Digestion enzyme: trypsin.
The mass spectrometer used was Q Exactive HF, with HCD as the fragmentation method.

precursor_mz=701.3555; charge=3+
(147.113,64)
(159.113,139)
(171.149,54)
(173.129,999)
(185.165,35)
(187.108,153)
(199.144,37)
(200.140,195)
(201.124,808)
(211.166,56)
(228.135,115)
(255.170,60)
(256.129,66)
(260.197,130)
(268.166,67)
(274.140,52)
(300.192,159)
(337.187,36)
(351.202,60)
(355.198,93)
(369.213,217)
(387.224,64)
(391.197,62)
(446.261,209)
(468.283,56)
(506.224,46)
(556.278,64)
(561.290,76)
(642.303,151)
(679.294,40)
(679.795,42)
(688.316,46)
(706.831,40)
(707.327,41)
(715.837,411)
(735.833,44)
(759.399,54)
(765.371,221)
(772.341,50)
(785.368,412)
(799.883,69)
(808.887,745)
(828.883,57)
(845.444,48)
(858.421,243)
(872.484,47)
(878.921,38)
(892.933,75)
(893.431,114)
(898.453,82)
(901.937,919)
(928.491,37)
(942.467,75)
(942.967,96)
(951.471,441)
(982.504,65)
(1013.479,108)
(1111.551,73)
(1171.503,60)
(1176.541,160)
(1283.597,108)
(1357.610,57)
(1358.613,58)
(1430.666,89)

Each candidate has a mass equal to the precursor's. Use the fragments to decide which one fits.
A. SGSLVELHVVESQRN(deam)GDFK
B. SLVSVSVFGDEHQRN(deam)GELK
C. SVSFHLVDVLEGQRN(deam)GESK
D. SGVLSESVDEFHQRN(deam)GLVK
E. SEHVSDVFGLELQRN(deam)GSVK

Selected: B, SLVSVSVFGDEHQRN(deam)GELK. In terms of matched b and y ions, the counts are 1 for A, 20 for B, 3 for C, 2 for D and 1 for E.

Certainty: confident, 99%
Labelled peaks:
mz,ion
147.113,y1
159.113,int VS-CO
173.129,a2
187.108,int VS
201.124,b2
256.129,int SVS-H2O
260.197,y2
274.140,int SVS
300.192,b3
369.213,b4-H2O
387.224,b4
391.197,int SVFG
446.261,y4
468.283,b5-H2O
556.278,y9²⁺
561.290,y5
642.303,y11²⁺
706.831,y12-H2O²⁺
707.327,y12-NH3²⁺
715.837,y12²⁺
765.371,y13²⁺
799.883,y14-H2O²⁺
808.887,y14²⁺
845.444,y7
858.421,y15²⁺
892.933,y16-H2O²⁺
893.431,y16-NH3²⁺
901.937,y16²⁺
942.467,y17-H2O²⁺
942.967,y17-NH3²⁺
951.471,y17²⁺
982.504,y8
1111.551,y9
1283.597,y11
1430.666,y12